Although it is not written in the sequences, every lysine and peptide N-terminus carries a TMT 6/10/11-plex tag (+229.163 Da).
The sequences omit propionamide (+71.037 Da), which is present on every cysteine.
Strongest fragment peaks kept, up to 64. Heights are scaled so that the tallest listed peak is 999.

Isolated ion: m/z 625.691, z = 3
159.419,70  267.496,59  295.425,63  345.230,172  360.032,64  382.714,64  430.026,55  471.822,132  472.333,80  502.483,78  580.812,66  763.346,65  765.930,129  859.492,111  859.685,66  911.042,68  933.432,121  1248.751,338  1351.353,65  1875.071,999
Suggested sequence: KIIEPMACDGLR (prob. 0.60)
Observed mass: 1874.051 Da
Peak labels:
ion	m/z
precursor	1875.071
y3	345.230
b4++	471.822
b9++	765.930
y8	933.432

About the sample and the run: In terms of species, the sample is from Mus musculus. Recorded for this sample: material: brain myelin; mixed conditions: wild type and FA2H knockout at 6, 13 and 17 months. Protease for the digest: trypsin. Data acquired on LTQ Orbitrap Velos. Charge deconvolution was applied to those fragments whose charge was readable.